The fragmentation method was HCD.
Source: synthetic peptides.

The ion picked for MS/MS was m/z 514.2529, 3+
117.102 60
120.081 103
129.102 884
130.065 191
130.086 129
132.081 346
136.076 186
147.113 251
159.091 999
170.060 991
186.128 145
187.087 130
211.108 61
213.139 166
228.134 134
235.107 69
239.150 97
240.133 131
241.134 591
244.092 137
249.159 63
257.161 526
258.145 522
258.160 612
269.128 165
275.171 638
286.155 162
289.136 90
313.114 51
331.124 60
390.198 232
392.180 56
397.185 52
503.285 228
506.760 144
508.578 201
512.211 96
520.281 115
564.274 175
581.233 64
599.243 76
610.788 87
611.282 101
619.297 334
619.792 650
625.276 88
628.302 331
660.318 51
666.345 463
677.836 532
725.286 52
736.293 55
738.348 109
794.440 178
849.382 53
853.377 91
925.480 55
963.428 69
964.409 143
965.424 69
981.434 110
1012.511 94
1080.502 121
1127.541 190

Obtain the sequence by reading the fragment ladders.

A precursor at m/z 514.2529 with charge 3+ means a neutral mass of 1539.737 Da.

y ladder from the C-terminus, baseline water + proton = 19.018:
y1 147.113: +128.095 = K
y2 275.171: +128.058 = Q
y3 390.198: +115.027 = D
y4 503.285: +113.087 = L/I
y5 666.345: +163.060 = Y
y6 794.440: +128.095 = K
y7 925.480: +131.040 = M
y8 1012.511: +87.031 = S
y9 1127.541: +115.030 = D
Last y ion to whole peptide (MH+): 413.20 = a gap that this step does not resolve

Partial sequence: [413.20 Da]DSMKYLDQK. Leu and Ile weigh the same, so both are written L.

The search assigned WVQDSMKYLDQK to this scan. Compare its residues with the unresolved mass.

413.20 = WVQ (calculated 413.206)
Whole peptide: calculated 1539.739 Da, measured 1539.737.

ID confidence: 99%
Explained peaks:
159.091  W immonium
129.102  y1-H2O
619.792  y10-NH3 2+
275.171  y2
258.160  a2
677.836  y11 2+
257.161  y2-H2O
258.145  y2-NH3
666.345  y5
619.297  y10-H2O 2+
628.302  y10 2+
147.113  y1
390.198  y3
503.285  y4
508.578  parent-NH3 3+
1127.541  y9
136.076  Y immonium
794.440  y6
564.274  y9 2+
286.155  b2
506.760  y8 2+
244.092  int QD
228.134  int VQ
187.087  y3-NH3 2+
130.086  y1-NH3
512.211  b4-NH3
1012.511  y8
625.276  b10-NH3 2+
599.243  b5-NH3
331.124  int QDS
392.180  int YLD
925.480  y7
397.185  b3-NH3
313.114  int QDS-H2O